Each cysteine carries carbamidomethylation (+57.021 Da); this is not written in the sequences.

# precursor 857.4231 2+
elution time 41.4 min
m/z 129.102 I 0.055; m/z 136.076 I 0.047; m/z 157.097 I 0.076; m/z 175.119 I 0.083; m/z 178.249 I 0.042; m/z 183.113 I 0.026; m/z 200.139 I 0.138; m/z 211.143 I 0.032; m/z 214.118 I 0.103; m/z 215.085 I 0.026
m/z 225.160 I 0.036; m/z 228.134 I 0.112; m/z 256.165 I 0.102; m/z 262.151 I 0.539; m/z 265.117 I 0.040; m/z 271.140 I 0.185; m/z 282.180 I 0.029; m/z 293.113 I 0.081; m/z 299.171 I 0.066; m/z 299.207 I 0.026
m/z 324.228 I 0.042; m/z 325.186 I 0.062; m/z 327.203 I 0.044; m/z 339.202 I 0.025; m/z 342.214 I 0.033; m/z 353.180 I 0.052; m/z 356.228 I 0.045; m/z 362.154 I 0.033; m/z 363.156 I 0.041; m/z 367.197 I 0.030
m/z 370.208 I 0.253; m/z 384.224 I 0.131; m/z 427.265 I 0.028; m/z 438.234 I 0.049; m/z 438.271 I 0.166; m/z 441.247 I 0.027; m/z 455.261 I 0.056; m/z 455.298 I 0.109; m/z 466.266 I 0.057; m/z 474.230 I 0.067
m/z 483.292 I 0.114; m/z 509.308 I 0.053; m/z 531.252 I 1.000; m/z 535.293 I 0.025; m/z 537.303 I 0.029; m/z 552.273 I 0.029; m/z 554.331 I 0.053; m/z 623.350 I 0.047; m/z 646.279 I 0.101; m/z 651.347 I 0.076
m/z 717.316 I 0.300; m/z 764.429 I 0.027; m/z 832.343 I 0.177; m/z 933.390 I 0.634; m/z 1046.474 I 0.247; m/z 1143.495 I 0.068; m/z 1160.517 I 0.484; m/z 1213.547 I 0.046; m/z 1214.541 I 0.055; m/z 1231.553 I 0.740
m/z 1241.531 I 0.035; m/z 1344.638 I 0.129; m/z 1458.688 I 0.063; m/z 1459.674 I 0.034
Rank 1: VGVNIANITDADGPDSR (99%)
Modifications: none
Calculated monoisotopic mass: 1712.8329 Da
Share of listed intensity explained: 84%
Bonds covered: 14 of 16
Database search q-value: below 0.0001
From protein: Outer membrane protein beta-barrel domain-containing protein (CTM62_11425, A0A2D3L9X3)
Measured neutral mass: 1712.832 Da
Order taken from the database: V1-G2, P14-D15
Peak identities:
ion	m/z
y(1)	175.119
y(2)	262.151
y(4)	474.230
y(5)	531.252
y(6)	646.279
y(7)	717.316
y(8)	832.343
y(9)	933.390
y(10)	1046.474
y(11)	1160.517
y(12)	1231.553
y(13)	1344.638
y(14)	1458.688
b(2)	157.097
b(3)	256.165
b(4)	370.208
b(5)	483.292
b(6)	554.331
y(11)-NH3	1143.495
y(12)-H2O	1213.547
b(4)-NH3	353.180
b(5)-NH3	466.266
b(6)-NH3	537.303
b(7)-NH3	651.347
b(8)-NH3	764.429
a(2)	129.102
a(4)	342.214
a(5)	455.298
NI-CO internal	200.139
VN internal	214.118
NI internal	228.134
GVN internal	271.140
NIA internal	299.171
VNI internal	327.203
GVNI internal	384.224
y(12)-H2O isotope	1214.541

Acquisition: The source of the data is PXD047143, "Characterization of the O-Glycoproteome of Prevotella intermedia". Organism(s): Prevotella intermedia ATCC 25611 = DSM 20706. Proteolysis was carried out with trypsin. Mass spectrometer used: Orbitrap Fusion Lumos.